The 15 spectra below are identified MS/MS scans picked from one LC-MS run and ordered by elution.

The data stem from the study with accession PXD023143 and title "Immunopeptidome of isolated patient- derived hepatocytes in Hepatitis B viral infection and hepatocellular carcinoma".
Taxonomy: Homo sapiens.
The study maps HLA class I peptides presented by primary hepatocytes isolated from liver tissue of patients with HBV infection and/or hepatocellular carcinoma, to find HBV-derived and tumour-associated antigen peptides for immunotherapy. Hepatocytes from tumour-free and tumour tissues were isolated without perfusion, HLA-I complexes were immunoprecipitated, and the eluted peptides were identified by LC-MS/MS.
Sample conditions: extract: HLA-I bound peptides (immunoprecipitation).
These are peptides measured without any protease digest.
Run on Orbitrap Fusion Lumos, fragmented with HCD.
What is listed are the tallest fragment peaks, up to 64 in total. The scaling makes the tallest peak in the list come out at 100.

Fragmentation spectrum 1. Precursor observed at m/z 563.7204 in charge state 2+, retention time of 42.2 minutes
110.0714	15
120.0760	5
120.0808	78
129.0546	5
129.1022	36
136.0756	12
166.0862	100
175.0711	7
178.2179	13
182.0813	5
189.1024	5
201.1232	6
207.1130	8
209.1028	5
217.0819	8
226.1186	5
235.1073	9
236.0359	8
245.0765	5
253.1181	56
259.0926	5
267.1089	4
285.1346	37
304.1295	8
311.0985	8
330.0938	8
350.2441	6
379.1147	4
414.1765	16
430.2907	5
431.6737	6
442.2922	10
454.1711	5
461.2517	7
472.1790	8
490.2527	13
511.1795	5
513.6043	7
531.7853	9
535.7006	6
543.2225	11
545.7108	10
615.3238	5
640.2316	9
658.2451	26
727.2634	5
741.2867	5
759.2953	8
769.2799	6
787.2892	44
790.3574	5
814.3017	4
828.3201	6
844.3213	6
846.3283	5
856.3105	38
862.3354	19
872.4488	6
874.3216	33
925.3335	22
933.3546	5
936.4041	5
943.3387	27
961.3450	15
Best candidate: FHEEDESSF
Conf.: secure
Modified residues: none; Formula: C49H63N11O20; Protein match: Eukaryotic translation initiation factor 3 subunit D (EIF3D, O15371); Residues: 72-80
Interpreted peaks:
166.09 → y(1) +F
253.12 → y(2) +S
285.13 → b(2) +FH
414.18 → b(3) +E
543.22 → b(4) +E
658.25 → b(5) +D
787.29 → b(6) +E
874.32 → b(7) +S
961.35 → b(8) +S
235.11 → y(2)-18
640.23 → b(5)-18
769.28 → b(6)-18
856.31 → b(7)-18
943.34 → b(8)-18
472.18 → b(8)-18^2
759.30 → a(6)
846.33 → a(7)
933.35 → a(8)
175.07 → internal SS
217.08 → internal ES
245.08 → internal ED
259.09 → internal EE
267.11 → internal HE
511.18 → internal HEED
110.07 → imm H
120.08 → imm F

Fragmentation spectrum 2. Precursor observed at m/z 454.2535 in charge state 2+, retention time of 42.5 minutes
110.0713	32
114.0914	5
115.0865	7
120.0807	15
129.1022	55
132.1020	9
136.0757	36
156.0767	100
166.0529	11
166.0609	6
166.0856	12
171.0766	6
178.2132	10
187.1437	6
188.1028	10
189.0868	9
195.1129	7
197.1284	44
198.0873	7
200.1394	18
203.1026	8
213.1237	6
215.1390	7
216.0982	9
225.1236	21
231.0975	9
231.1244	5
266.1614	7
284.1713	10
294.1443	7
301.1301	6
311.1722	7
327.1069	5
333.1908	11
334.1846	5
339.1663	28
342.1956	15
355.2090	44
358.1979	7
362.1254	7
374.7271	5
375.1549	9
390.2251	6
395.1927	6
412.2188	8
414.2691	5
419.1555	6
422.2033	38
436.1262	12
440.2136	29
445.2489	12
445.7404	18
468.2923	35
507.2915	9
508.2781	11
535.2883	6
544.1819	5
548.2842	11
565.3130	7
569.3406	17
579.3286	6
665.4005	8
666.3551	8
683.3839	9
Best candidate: [Gln->pyro-Glu]-QLNTIAKH
Conf.: secure
Modified residues: cyclisation to pyroglutamate on the N-terminus; Formula: C40H66N12O12; Protein match: Short/branched chain specific acyl-CoA dehydrogenase, mitochondrial (ACADSB, P45954); Residues: 420-427
Interpreted peaks:
156.08 → y(1) +H
284.17 → y(2) +K
355.21 → y(3) +A
468.29 → y(4) +I
569.34 → y(5) +T
683.38 → y(6) +N
342.20 → y(6)^2
225.12 → b(2) +[Gln->pyro-Glu]-QL
339.17 → b(3) +N
440.21 → b(4) +T
266.16 → y(2)-18
666.36 → y(6)-17
333.19 → y(6)-18^2
390.23 → y(7)-17^2
422.20 → b(4)-18
535.29 → b(5)-18
197.13 → a(2)
311.17 → a(3)
412.22 → a(4)
445.25 → p-18^2
445.74 → p-17^2
187.14 → internal TI-28
188.10 → internal NT-28
198.09 → internal NT-18
200.14 → internal AK
215.14 → internal TI
216.10 → internal NT
414.27 → internal TIAK
110.07 → imm H

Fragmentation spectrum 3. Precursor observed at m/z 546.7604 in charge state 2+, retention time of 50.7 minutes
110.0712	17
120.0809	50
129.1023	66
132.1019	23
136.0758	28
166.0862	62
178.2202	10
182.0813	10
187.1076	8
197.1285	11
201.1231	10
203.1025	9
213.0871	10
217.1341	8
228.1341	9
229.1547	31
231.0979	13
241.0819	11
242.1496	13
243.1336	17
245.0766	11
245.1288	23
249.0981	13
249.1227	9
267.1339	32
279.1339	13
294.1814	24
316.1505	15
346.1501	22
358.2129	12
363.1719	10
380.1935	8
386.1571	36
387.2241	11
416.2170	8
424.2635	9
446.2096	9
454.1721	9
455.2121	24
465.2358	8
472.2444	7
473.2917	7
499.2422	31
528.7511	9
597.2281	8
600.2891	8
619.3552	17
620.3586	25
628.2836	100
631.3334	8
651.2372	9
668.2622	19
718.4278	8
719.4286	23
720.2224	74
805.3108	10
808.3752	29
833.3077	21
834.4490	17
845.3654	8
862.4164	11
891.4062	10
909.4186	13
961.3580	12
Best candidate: [Gln->pyro-Glu]-QHHLEPTTF
Conf.: secure
Modified residues: cyclisation to pyroglutamate on the N-terminus; Formula: C50H69N13O15; Protein match: Ral GTPase-activating protein subunit alpha-1 (RALGAPA1, Q6GYQ0); Residues: 2006-2014
Interpreted peaks:
166.09 → y(1) +F
267.13 → y(2) +T
465.24 → y(4) +PT
249.10 → b(2) +[Gln->pyro-Glu]-QH
386.16 → b(3) +H
499.24 → b(4) +L
628.28 → b(5) +E
363.17 → b(6)^2 +P
249.12 → y(2)-18
808.38 → b(7)-18
909.42 → b(8)-18
455.21 → b(8)-18^2
600.29 → a(5)
380.19 → internal HLE
110.07 → imm H
120.08 → imm F

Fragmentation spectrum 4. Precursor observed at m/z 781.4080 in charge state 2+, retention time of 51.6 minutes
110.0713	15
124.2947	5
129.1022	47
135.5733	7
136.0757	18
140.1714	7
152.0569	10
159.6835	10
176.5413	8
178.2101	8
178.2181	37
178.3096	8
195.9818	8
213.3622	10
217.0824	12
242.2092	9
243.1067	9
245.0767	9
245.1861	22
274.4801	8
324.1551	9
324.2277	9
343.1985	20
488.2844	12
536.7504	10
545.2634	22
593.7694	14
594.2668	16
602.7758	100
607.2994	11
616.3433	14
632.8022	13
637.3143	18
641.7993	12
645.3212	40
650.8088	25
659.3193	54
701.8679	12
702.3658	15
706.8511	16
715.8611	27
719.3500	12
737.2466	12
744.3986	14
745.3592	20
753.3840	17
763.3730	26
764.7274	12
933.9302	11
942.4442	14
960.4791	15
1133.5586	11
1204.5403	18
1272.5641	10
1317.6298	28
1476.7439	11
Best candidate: KGSSKQQSEEDLLL
Conf.: secure
Modified residues: none; Formula: C65H112N18O26; Protein match: Translocon-associated protein subunit gamma (SSR3, Q9UNL2); Residues: 4-17
Interpreted peaks:
245.19 → y(2) +LL
488.28 → b(5)
616.34 → b(6) +Q
744.40 → b(7) +Q
960.48 → b(9) +SE
545.26 → b(10)^2 +E
1204.54 → b(11) +D
602.78 → b(11)^2
1317.63 → b(12) +L
659.32 → b(12)^2
715.86 → b(13)^2 +L
536.75 → b(10)-17^2
593.77 → b(11)-18^2
594.27 → b(11)-17^2
650.81 → b(12)-17^2
706.85 → b(13)-18^2
217.08 → internal SE
245.08 → internal ED

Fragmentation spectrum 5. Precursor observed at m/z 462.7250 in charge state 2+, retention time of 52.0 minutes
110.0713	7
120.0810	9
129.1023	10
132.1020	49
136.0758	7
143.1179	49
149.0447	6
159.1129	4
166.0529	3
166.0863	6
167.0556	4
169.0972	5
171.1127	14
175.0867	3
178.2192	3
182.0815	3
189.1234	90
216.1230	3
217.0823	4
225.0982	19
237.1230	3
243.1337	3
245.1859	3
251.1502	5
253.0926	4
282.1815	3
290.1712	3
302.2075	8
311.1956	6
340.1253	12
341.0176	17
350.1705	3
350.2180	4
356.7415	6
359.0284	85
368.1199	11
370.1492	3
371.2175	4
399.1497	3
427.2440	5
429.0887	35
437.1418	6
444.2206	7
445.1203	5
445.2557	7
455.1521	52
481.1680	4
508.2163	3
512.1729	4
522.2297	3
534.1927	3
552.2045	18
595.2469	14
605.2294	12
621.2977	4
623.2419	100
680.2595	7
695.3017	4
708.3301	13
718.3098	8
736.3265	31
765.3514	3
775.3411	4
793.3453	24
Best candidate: SHDDPALGL
Conf.: secure
Modified residues: none; Formula: C39H61N11O15; Protein match: Laminin subunit beta-2 (LAMB2, P55268); Residues: 425-433
Interpreted peaks:
132.10 → y(1) +L
189.12 → y(2) +G
302.21 → y(3) +L
225.10 → b(2) +SH
340.13 → b(3) +D
455.15 → b(4) +D
552.20 → b(5) +P
623.24 → b(6) +A
736.33 → b(7) +L
793.35 → b(8) +G
171.11 → y(2)-18
437.14 → b(4)-18
534.19 → b(5)-18
605.23 → b(6)-18
718.31 → b(7)-18
775.34 → b(8)-18
595.25 → a(6)
708.33 → a(7)
765.35 → a(8)
169.10 → internal PA
253.09 → internal HD
282.18 → internal PAL
368.12 → internal HDD
399.15 → internal DDPA
110.07 → imm H

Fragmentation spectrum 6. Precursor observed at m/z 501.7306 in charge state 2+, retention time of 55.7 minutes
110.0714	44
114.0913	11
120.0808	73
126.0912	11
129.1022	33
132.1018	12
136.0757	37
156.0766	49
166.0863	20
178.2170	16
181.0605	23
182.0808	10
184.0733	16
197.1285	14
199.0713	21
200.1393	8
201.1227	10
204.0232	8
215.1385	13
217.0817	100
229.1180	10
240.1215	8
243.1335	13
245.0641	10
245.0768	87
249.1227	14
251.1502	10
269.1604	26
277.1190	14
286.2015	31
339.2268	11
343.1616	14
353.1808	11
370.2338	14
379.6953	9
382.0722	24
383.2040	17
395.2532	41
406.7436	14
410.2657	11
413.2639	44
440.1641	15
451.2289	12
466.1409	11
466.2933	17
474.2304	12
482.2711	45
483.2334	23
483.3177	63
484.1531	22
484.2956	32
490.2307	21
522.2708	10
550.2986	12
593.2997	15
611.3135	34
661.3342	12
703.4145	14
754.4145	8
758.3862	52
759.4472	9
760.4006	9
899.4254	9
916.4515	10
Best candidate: DEFEVNIH
Conf.: secure
Modified residues: none; Formula: C44H63N11O16; Protein match: Vigilin (HDLBP, Q00341); Residues: 1000-1007
Interpreted peaks:
156.08 → y(1) +H
269.16 → y(2) +I
383.20 → y(3) +N
482.27 → y(4) +V
611.31 → y(5) +E
758.39 → y(6) +F
379.70 → y(6)^2
245.08 → b(2) +DE
251.15 → y(2)-18
593.30 → y(5)-18
217.08 → a(2)
343.16 → internal EVN
490.23 → internal FEVN
110.07 → imm H
120.08 → imm F

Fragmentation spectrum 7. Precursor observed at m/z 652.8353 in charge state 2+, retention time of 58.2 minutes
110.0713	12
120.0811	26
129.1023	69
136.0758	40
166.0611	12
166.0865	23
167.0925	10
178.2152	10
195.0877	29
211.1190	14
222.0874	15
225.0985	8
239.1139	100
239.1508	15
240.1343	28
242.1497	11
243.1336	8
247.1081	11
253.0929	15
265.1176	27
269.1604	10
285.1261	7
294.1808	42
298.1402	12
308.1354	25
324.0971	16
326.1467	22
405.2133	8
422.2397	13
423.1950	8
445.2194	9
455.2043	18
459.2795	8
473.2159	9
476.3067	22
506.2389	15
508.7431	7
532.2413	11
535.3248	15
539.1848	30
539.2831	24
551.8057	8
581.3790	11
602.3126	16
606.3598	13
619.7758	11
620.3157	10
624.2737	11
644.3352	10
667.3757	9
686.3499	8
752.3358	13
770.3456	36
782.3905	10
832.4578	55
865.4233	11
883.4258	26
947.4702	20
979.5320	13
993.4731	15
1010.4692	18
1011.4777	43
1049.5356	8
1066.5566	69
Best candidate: THSFPEALQKF
Conf.: secure
Modified residues: none; Formula: C61H89N15O17; Protein match: NAD kinase 2, mitochondrial (NADK2, Q4G0N4); Residues: 199-209
Interpreted peaks:
166.09 → y(1) +F
294.18 → y(2) +K
422.24 → y(3) +Q
535.32 → y(4) +L
606.36 → y(5) +A
832.46 → y(7) +PE
979.53 → y(8) +F
1066.56 → y(9) +S
602.31 → y(10)^2 +H
239.11 → b(2) +TH
326.15 → b(3) +S
473.22 → b(4) +F
770.35 → b(7) +PEA
883.43 → b(8) +L
1011.48 → b(9) +Q
405.21 → y(3)-17
1049.54 → y(9)-17
308.14 → b(3)-18
455.20 → b(4)-18
752.34 → b(7)-18
865.42 → b(8)-18
993.47 → b(9)-18
211.12 → a(2)
445.22 → a(4)
225.10 → internal HS
242.15 → internal LQ
298.14 → internal PEA
539.28 → internal PEALQ
667.38 → internal PEALQK
110.07 → imm H
120.08 → imm F

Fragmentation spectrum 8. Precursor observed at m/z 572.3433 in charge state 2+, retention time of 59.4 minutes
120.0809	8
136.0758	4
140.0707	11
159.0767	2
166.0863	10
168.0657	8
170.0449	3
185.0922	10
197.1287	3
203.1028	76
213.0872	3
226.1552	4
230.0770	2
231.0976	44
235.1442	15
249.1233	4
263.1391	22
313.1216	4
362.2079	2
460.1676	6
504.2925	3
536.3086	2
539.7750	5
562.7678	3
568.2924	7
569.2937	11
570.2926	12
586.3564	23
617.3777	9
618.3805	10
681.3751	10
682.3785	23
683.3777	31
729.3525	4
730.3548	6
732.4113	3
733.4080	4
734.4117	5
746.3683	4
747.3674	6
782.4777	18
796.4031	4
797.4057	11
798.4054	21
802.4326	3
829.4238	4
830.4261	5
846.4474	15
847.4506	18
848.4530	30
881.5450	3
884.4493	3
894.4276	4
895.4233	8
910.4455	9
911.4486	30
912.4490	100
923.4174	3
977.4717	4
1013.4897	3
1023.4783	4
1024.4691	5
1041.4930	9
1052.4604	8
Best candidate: VYVPVPKQTI
Conf.: probable
Modified residues: none; Formula: C55H90N12O14; Protein match: RNA-binding protein 34 (RBM34, P42696); Residues: 70-79
Interpreted peaks:
586.36 → y(5)
782.48 → y(7) +PV
881.55 → y(8) +V
263.14 → b(2) +VY
362.21 → b(3) +V
235.14 → a(2)
136.08 → imm Y

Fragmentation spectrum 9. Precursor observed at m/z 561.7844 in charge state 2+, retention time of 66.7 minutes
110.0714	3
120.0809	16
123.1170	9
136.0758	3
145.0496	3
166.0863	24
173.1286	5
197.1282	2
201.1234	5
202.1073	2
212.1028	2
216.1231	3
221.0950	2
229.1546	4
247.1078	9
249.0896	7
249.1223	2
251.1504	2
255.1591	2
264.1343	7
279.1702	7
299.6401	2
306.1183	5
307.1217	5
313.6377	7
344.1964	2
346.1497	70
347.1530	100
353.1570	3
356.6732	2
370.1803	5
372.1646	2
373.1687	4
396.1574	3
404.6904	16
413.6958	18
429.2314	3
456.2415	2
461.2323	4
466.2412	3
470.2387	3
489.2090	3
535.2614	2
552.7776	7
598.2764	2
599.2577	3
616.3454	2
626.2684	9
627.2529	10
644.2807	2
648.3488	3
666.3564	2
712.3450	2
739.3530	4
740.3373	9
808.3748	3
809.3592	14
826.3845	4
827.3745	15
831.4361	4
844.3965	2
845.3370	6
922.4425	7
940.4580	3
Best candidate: QYSQHISLF
Conf.: secure
Modified residues: none; Formula: C52H75N13O15; Protein match: Nostrin (NOSTRIN, Q8IVI9); Residues: 229-237
Interpreted peaks:
166.09 → y(1) +F
279.17 → y(2) +L
616.35 → y(5) +HIS
831.44 → y(7) +SQ
644.28 → b(5)
844.40 → b(7) +IS
489.21 → b(4)-18
626.27 → b(5)-18
627.25 → b(5)-17
313.64 → b(5)-18^2
739.35 → b(6)-18
740.34 → b(6)-17
370.18 → b(6)-18^2
826.38 → b(7)-18
827.37 → b(7)-17
413.70 → b(7)-18^2
940.46 → b(8)-17
470.24 → b(8)-18^2
264.13 → a(2)
552.78 → p-18^2
353.16 → internal SQH
466.24 → internal SQHI
110.07 → imm H
120.08 → imm F
136.08 → imm Y

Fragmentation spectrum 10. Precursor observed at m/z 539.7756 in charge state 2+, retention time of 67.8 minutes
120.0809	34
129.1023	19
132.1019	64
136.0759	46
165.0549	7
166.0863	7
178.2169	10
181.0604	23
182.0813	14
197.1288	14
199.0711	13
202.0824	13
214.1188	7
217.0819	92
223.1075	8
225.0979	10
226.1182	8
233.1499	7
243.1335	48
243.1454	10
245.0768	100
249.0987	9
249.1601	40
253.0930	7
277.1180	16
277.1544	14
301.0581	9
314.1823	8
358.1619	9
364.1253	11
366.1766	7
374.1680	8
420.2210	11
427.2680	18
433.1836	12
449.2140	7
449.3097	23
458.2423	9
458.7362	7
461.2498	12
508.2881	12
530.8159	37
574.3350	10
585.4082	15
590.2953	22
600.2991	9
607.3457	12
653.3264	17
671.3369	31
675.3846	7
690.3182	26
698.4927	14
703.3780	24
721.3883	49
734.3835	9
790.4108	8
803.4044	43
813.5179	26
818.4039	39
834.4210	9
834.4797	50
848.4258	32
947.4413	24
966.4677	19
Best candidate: DEINKAFEL
Conf.: secure
Modified residues: none; Formula: C48H75N11O17; Protein match: Alcohol dehydrogenase class-3 (ADH5, P11766); Residues: 353-361
Interpreted peaks:
132.10 → y(1) +L
607.35 → y(5)
721.39 → y(6) +N
834.48 → y(7) +I
245.08 → b(2) +DE
358.16 → b(3) +I
600.30 → b(5) +NK
671.34 → b(6) +A
818.40 → b(7) +F
947.44 → b(8) +E
243.13 → y(2)-18
703.38 → y(6)-18
653.33 → b(6)-18
217.08 → a(2)
790.41 → a(7)
243.15 → internal NK
277.12 → internal FE
314.18 → internal NKA
427.27 → internal INKA
461.25 → internal NKAF
120.08 → imm F

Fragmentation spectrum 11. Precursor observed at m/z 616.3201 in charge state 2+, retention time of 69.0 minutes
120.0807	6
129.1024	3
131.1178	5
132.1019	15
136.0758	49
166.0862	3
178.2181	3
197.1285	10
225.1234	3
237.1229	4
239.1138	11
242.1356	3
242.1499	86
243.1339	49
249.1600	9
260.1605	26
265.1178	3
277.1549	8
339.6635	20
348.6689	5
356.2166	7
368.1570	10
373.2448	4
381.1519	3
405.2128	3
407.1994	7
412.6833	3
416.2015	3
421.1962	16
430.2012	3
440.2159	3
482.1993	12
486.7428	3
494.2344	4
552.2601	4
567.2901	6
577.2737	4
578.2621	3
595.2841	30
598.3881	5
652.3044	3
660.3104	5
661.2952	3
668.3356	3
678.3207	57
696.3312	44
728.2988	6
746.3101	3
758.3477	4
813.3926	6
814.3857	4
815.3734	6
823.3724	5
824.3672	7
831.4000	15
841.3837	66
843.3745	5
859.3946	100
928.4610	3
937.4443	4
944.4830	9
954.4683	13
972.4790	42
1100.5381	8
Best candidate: THENLTYLQL
Conf.: secure
Modified residues: none; Formula: C55H86N14O18
Interpreted peaks:
132.10 → y(1) +L
260.16 → y(2) +Q
373.24 → y(3) +L
239.11 → b(2) +TH
368.16 → b(3) +E
482.20 → b(4) +N
595.28 → b(5) +L
696.33 → b(6) +T
348.67 → b(6)^2
859.39 → b(7) +Y
430.20 → b(7)^2
972.48 → b(8) +L
486.74 → b(8)^2
1100.54 → b(9) +Q
242.15 → y(2)-18
243.13 → y(2)-17
356.22 → y(3)-17
577.27 → b(5)-18
578.26 → b(5)-17
678.32 → b(6)-18
339.66 → b(6)-18^2
841.38 → b(7)-18
421.20 → b(7)-18^2
954.47 → b(8)-18
567.29 → a(5)
668.34 → a(6)
831.40 → a(7)
944.48 → a(8)
237.12 → internal TY-28
249.16 → internal YL-28
265.12 → internal TY
277.15 → internal YL
381.15 → internal HEN
405.21 → internal YLQ
494.23 → internal HENL
136.08 → imm Y

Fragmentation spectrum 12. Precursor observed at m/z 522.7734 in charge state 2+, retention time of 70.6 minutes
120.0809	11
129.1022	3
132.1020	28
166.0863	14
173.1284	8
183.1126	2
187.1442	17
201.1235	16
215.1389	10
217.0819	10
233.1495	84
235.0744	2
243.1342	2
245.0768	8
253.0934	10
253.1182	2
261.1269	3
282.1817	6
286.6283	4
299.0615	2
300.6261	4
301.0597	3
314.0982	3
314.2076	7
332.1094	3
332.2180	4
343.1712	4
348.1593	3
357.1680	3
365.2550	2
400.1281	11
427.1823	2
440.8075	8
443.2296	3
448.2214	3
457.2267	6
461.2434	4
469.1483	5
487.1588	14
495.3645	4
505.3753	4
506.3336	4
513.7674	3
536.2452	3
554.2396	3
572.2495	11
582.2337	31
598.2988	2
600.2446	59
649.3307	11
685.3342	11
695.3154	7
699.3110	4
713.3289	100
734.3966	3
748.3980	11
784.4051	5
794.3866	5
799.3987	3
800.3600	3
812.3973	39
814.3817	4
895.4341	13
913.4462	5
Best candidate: DHM[Oxidation]SLIVTI
Conf.: secure
Modified residues: oxidation on M3; Formula: C45H77N11O15S; Protein match: Dystonin (DST, Q03001); Residues: 6166-6174
Interpreted peaks:
132.10 → y(1) +I
233.15 → y(2) +T
332.22 → y(3) +V
253.09 → b(2) +DH
400.13 → b(3) +M[Oxidation]
487.16 → b(4) +S
600.24 → b(5) +L
300.63 → b(5)^2
713.33 → b(6) +I
357.17 → b(6)^2
812.40 → b(7) +V
913.45 → b(8) +T
457.23 → b(8)^2
215.14 → y(2)-18
314.21 → y(3)-18
469.15 → b(4)-18
536.25 → b(5)-64
582.23 → b(5)-18
649.33 → b(6)-64
695.32 → b(6)-18
348.16 → b(6)-18^2
748.40 → b(7)-64
794.39 → b(7)-18
895.43 → b(8)-18
448.22 → b(8)-18^2
572.25 → a(5)
685.33 → a(6)
784.41 → a(7)
513.77 → p-18^2
173.13 → internal SL-28
183.11 → internal SL-18
201.12 → internal SL
235.07 → internal M[Oxidation]S
461.24 → internal M[Oxidation]SLI

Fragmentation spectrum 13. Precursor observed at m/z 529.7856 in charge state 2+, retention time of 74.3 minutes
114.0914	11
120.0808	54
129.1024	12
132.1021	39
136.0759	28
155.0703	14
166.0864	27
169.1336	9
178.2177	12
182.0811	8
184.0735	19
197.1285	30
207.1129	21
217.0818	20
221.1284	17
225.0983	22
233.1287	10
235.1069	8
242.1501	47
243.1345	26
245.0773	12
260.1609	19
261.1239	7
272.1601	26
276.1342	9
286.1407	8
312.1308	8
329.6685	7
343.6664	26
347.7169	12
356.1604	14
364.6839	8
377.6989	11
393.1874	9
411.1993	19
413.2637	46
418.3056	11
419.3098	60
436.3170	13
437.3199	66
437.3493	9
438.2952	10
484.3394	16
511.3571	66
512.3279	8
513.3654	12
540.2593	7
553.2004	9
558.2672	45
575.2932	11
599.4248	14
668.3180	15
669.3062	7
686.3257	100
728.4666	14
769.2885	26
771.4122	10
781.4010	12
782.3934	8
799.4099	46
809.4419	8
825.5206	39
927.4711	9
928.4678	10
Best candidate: SHSVFQLQI
Conf.: secure
Modified residues: none; Formula: C48H75N13O14; Protein match: Kinesin-like protein KIFC1 (KIFC1, Q9BW19); Residues: 538-546
Interpreted peaks:
132.10 → y(1) +I
260.16 → y(2) +Q
225.10 → b(2) +SH
312.13 → b(3) +S
411.20 → b(4) +V
558.27 → b(5) +F
686.33 → b(6) +Q
343.67 → b(6)^2
799.41 → b(7) +L
927.47 → b(8) +Q
114.09 → y(1)-18
242.15 → y(2)-18
243.13 → y(2)-17
393.19 → b(4)-18
540.26 → b(5)-18
668.32 → b(6)-18
669.31 → b(6)-17
781.40 → b(7)-18
771.41 → a(7)
120.08 → imm F
928.47 → b(8) M+1

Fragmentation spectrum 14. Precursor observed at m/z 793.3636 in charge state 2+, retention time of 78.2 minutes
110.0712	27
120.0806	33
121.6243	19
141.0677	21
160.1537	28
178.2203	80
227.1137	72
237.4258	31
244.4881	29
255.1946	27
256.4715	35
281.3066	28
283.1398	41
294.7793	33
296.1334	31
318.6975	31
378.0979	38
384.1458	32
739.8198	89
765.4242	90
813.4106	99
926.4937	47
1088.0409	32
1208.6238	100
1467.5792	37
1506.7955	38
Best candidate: DDM[Oxidation]PNALSALSDLHA
Conf.: probable
Modified residues: oxidation on M3; Formula: C65H104N18O26S; Protein match: Hemoglobin subunit alpha (HBA1, P69905); Residues: 75-89
Interpreted peaks:
227.11 → y(2) +HA
813.41 → y(8)
926.49 → y(9) +L
1208.62 → y(12) +PNA
378.10 → b(3) +DDM[Oxidation]
283.14 → internal PNA
110.07 → imm H

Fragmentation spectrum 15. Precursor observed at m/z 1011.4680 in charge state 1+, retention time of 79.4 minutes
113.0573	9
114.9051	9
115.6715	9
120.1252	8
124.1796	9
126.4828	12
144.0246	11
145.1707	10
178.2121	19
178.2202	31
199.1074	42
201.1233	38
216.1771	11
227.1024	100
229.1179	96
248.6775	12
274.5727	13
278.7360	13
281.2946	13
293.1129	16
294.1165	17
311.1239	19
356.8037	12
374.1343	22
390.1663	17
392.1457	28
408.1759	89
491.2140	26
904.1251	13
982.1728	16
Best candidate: VEFDLPEY
Conf.: secure
Modified residues: none; Formula: C48H66N8O16; Protein match: Sorting nexin-30 (SNX30, Q5VWJ9); Residues: 120-127
Interpreted peaks:
311.12 → y(2) +EY
408.18 → y(3) +P
229.12 → b(2) +VE
491.21 → b(4) +FD
293.11 → y(2)-18
390.17 → y(3)-18
201.12 → a(2)
374.13 → internal EFD-18
392.15 → internal EFD